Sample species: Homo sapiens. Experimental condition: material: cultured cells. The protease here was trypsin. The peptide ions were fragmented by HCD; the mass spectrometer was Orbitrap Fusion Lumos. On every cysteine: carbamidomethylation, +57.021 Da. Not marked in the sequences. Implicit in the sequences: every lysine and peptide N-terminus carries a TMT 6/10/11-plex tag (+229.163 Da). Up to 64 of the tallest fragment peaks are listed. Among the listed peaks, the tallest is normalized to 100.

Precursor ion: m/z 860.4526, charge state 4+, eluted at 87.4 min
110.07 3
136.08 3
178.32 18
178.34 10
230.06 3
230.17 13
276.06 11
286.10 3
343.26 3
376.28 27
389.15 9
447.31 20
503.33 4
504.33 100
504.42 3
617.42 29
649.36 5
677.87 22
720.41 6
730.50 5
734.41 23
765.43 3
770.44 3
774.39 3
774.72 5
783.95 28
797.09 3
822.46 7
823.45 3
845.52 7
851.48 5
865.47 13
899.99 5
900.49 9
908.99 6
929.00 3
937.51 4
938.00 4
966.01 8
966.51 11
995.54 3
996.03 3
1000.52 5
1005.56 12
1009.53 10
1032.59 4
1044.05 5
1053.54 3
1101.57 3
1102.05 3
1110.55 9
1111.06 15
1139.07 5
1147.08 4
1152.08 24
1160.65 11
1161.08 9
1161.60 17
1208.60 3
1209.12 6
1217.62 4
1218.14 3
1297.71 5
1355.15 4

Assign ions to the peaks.
376.28 y1 +K, 447.31 y2 +A, 504.33 y3 +G, 617.42 y4 +L, 730.50 y5 +L, 845.52 y6 +D, 1005.56 y7 +C, 343.26 b1 +I, 765.43 b5, 822.46 b6 +G, 1032.59 b8 +PL, 1160.65 b9 +Q, 1297.71 b10 +H, 649.36 b10^2+, 677.87 b11^2+ +G, 734.41 b12^2+ +I, 783.95 b13^2+ +V, 865.47 b14^2+ +Y, 908.99 b15^2+ +S, 937.51 b16^2+ +G, 966.01 b17^2+ +G, 1009.53 b18^2+ +S, 1110.55 b20^2+ +SD, 1161.08 b21^2+ +T, 1217.62 b22^2+ +I, 1355.15 b24^2+ +CD, 774.39 y13-18^2+, 899.99 b15-18^2+, 1000.52 b18-18^2+, 1044.05 b19-18^2+, 1102.05 b20-17^2+, 1152.08 b21-18^2+, 1209.12 b22-17^2+, 276.06 internal CD, 389.15 internal ICD, 110.07 imm. H, 136.08 imm. Y, 230.17 whole tag, 900.49 b15-18^2+ iso1, 966.51 b17^2+ iso1, 1111.06 b20^2+ iso1

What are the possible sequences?
IGTYTGPLQHGIVYSGGSSDTICDLLGAK, firm

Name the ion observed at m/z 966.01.
The signal at m/z 966.01 corresponds to b17^2+, namely the first 17 residues (IGTYTGPLQHGIVYSGG), charge 2+.

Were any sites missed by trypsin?
No, none.

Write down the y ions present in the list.
y1, y2, y3, y4, y5, y6 and y7.

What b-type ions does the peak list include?
b1, b5, b6, b8, b9, b10, b11, b12, b13, b14, b15, b16, b17, b18, b20, b21, b22 and b24.